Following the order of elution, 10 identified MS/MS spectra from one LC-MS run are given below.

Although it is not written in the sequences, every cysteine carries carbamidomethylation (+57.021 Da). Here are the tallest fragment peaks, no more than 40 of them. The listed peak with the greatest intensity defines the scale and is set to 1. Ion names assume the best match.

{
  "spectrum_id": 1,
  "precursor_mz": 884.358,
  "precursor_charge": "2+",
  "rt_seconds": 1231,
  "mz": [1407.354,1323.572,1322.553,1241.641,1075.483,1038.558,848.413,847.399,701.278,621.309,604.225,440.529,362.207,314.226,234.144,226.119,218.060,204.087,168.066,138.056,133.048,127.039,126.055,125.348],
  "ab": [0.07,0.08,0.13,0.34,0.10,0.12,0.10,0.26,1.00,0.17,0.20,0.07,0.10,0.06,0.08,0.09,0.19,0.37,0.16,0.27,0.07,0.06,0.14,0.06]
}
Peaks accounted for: 234.14 is y2+ +SK; 362.21 is y3+ +Q; 621.31 is y5+ +CV; 847.40 is y7+ +PE; 1075.48 is y10+ +GGN; 1322.55 is y12+ +SC; 218.06 is b2+ +GC
Ranking: {"GCVESCGGNPECVQSK": "probable, 90%"}
Mods: only the fixed ones; Precursor neutral mass: 1766.701 Da; Residues the ladder does not order: G1-C2, V3-E4, S5-C6, G7-N9, P10-E11, C12-V13, S15-K16

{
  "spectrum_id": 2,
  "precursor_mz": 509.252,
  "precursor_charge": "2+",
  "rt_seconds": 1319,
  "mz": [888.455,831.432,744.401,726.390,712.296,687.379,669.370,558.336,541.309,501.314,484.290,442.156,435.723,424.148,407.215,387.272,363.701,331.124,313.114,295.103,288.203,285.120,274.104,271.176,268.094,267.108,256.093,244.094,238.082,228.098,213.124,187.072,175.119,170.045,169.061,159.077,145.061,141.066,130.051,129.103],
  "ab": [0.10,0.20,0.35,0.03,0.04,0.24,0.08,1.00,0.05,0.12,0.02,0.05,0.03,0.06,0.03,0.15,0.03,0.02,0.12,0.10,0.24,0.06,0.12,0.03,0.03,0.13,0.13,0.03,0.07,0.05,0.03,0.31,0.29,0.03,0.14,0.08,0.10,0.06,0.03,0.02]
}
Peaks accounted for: 175.12 is y1+ +R; 288.20 is y2+ +L; 387.27 is y3+ +V; 501.31 is y4+ +N; 558.34 is y5+ +G; 687.38 is y6+ +E; 744.40 is y7+ +G; 831.43 is y8+ +S; 888.46 is y9+ +G; 187.07 is b2+ +EG; 274.10 is b3+ +S; 331.12 is b4+ +G; 271.18 is y2-NH3+; 484.29 is y4-NH3+; 541.31 is y5-NH3+; 669.37 is y6-H2O+; 726.39 is y7-H2O+; 363.70 is y7-H2O++; 407.22 is y8-H2O++; 435.72 is y9-H2O++; 169.06 is b2-H2O+; 256.09 is b3-H2O+; 313.11 is b4-H2O+; 442.16 is b5-H2O+; 712.30 is b8-H2O+; 159.08 is a2+; 145.06 is internal-GS; 244.09 is internal-GEG
Ranking: {"EGSGEGNVLR": "secure, 99%"}
Mods: none; Precursor neutral mass: 1016.489 Da; Residues the ladder does not order: none

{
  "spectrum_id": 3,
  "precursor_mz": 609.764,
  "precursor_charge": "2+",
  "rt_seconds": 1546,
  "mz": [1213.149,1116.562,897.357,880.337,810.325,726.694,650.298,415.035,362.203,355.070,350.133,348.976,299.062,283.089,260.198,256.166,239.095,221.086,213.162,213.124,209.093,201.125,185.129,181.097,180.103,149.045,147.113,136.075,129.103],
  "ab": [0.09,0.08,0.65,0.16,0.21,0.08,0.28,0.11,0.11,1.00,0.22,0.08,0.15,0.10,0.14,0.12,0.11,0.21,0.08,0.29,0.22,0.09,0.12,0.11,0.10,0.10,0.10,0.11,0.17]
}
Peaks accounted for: 147.11 is y1+ +K; 362.20 is y3+ +NT; 650.30 is y5+ +CQ; 810.33 is y6+ +C; 897.36 is y7+ +S; 209.09 is b2+ +(-17.03)-QP; 129.10 is y1-H2O+; 880.34 is y7-NH3+; 181.10 is a2+
Ranking: {"(-17.03)-QPISCCQNTK": "secure, 99%"}
Mods: cyclisation to pyroglutamate on the N-terminus; Precursor neutral mass: 1217.513 Da; Residues the ladder does not order: Q1-P2, C6-Q7, N8-T9

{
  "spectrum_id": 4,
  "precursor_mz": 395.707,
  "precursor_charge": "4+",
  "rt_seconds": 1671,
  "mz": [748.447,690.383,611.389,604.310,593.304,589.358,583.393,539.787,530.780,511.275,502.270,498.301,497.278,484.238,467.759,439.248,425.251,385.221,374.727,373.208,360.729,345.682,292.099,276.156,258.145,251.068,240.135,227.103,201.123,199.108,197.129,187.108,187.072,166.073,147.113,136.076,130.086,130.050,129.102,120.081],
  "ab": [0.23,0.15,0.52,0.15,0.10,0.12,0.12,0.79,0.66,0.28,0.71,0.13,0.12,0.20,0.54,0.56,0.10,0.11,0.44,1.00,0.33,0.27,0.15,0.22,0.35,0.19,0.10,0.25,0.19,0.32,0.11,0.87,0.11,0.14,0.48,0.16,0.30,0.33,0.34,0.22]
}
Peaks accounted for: 147.11 is y1+ +K; 276.16 is y2+ +E; 373.21 is y3+ +P; 187.11 is y3++; 385.22 is b3+ +IRD; 498.30 is b4+ +I; 611.39 is b5+ +L; 748.45 is b6+ +H; 374.73 is b6++; 439.25 is b7++ +E; 467.76 is b8++ +G; 511.28 is b9++ +S; 539.79 is b10++ +G; 604.31 is b11++ +E; 129.10 is y1-H2O+; 130.09 is y1-NH3+; 258.15 is y2-H2O+; 484.24 is y4-H2O+; 502.27 is b9-H2O++; 530.78 is b10-H2O++; 583.39 is a5+; 187.07 is internal-EG; 199.11 is internal-EP-CO; 227.10 is internal-EP
Ranking: {"IRDILHEGSGEPEK": "secure, 99%"}
Mods: none; Precursor neutral mass: 1578.799 Da; Residues the ladder does not order: I1-D3

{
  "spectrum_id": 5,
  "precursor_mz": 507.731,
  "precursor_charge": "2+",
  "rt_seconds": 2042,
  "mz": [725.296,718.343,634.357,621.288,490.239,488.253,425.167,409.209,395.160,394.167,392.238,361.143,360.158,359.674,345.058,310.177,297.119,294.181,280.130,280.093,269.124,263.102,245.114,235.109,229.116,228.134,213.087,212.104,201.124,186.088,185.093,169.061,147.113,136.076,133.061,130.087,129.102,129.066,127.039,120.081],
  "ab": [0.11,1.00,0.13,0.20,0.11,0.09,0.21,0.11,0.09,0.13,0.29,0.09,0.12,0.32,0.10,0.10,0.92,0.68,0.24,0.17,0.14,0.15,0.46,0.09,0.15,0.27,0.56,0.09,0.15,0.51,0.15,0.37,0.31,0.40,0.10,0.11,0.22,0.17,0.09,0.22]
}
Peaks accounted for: 147.11 is y1+ +K; 294.18 is y2+ +F; 409.21 is y3+ +D; 621.29 is y5+ +DP; 718.34 is y6+ +P; 359.67 is y6++; 169.06 is b2+ +(-17.03)-QG; 297.12 is b3+ +Q; 129.10 is y1-H2O+; 130.09 is y1-NH3+; 488.25 is y4-H2O+; 280.09 is b3-NH3+; 269.12 is a3+; 185.09 is internal-PD-CO; 186.09 is internal-GQ; 213.09 is internal-PD; 235.11 is internal-DF-CO; 263.10 is internal-DF; 360.16 is internal-PDF; 425.17 is internal-PDPD; 120.08 is imm(F)
Ranking: {"(-17.03)-QGQPDPDFK": "secure, 99%"}
Mods: cyclisation to pyroglutamate on the N-terminus; Precursor neutral mass: 1013.447 Da; Residues the ladder does not order: Q1-G2, D5-P6

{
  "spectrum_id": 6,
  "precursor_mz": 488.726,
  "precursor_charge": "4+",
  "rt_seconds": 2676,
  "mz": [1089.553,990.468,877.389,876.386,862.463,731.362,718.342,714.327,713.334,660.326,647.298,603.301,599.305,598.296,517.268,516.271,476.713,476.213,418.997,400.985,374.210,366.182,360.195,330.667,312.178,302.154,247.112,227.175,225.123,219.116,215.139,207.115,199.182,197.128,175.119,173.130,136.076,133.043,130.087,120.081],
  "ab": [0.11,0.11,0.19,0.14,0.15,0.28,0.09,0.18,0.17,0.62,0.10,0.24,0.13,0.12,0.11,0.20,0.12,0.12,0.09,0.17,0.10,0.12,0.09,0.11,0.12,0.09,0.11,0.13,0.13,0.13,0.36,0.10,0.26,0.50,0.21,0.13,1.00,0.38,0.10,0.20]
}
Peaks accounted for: 175.12 is y1+ +R; 312.18 is y2+ +H; 516.27 is y4+ +GF; 603.30 is y5+ +S; 302.15 is y5++; 660.33 is y6+ +G; 330.67 is y6++; 731.36 is y7+ +A; 366.18 is y7++; 714.33 is y7-NH3+; 877.39 is y8-NH3+; 225.12 is b2-H2O+; 215.14 is a2+; 120.08 is imm(F); 133.04 is imm(C(cam)); 136.08 is imm(Y)
Ranking: {"ELCTGVHGFGYAGSGFHR": "probable, 90%"}
Mods: only the fixed ones; Precursor neutral mass: 1950.875 Da; Residues the ladder does not order: E1-Y11, G15-F16

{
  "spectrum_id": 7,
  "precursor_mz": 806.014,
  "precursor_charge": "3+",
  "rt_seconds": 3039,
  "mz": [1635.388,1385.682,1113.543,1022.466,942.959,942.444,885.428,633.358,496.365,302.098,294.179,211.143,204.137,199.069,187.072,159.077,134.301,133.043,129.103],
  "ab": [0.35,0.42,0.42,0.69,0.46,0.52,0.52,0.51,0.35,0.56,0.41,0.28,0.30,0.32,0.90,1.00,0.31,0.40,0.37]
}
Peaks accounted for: 294.18 is y2+ +FK; 633.36 is y5+ +PLE; 885.43 is y17++; 942.44 is y18++ +N; 1022.47 is y19++ +C; 187.07 is b2+ +DA; 302.10 is b3+ +D; 129.10 is y1-H2O+; 159.08 is a2+; 211.14 is internal-PL; 133.04 is imm(C(cam))
Ranking: {"DADACNGGGIEHDSPADTPLEFK": "probable, 90%"}
Mods: only the fixed ones; Precursor neutral mass: 2415.020 Da; Residues the ladder does not order: D1-A2, G7-T18, P19-E21, F22-K23

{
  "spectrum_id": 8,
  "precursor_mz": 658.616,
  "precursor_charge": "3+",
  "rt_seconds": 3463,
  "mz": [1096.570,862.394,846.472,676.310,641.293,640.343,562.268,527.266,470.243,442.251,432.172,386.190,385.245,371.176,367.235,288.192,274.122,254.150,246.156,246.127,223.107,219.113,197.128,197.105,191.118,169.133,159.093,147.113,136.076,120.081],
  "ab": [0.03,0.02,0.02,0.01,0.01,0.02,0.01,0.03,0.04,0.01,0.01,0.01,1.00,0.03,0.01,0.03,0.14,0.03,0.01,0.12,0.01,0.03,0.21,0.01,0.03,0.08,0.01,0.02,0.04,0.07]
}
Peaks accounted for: 147.11 is y1+ +K; 562.27 is y5+; 676.31 is y6+ +N; 862.39 is y7+ +W; 432.17 is b4+; 136.08 is imm(Y); 159.09 is imm(W)
Ranking: {"TDNTIQEYM(+15.99)WNGDGWK": "probable, 90%"}
Mods: oxidation on M9; Precursor neutral mass: 1972.826 Da; Residues the ladder does not order: T1-T4, I5-M9, G12-W15

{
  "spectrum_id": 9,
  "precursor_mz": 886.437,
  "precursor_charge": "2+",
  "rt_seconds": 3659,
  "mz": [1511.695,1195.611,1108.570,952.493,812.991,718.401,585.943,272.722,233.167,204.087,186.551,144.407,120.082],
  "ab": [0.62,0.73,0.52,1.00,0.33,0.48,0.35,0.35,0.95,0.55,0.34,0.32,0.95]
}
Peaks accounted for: 718.40 is y6+; 952.49 is y8+ +YA; 1108.57 is y10+ +GV; 1195.61 is y11+ +S; 1511.70 is y14+ +DNS; 233.17 is a2+; 120.08 is imm(F)
Ranking: {"LFDNSSGVYATQGWVK": "probable, 90%"}
Mods: none; Precursor neutral mass: 1770.859 Da; Residues the ladder does not order: L1-F2, D3-S5, G7-V8, Y9-A10, T11-K16

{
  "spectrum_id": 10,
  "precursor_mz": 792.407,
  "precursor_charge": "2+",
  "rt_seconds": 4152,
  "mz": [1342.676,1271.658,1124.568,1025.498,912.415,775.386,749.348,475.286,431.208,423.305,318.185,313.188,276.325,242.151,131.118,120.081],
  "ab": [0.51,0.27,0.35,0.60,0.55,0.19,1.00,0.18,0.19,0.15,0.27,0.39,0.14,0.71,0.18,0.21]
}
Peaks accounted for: 749.35 is y6+; 912.42 is y7+ +Y; 1025.50 is y8+ +I; 1124.57 is y9+ +V; 1342.68 is y11+ +AF; 242.15 is b2+ +IQ; 313.19 is b3+ +A; 318.19 is internal-AFV; 120.08 is imm(F)
Ranking: {"IQAFVIYPENFDK": "secure, 99%"}
Mods: none; Precursor neutral mass: 1582.799 Da; Residues the ladder does not order: I1-Q2, P8-K13

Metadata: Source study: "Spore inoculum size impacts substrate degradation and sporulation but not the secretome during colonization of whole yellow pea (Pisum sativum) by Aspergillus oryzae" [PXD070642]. The study's record names Lathyrus oleraceus and Aspergillus oryzae RIB40. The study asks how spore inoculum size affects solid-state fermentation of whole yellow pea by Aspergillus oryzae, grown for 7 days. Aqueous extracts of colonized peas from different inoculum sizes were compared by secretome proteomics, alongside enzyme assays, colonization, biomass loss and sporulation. The sample: material: aqueous extract of colonized pea; time: 7 days; medium: whole yellow pea (solid-state fermentation). The protease used was trypsin. Data were collected on Orbitrap Exploris 480.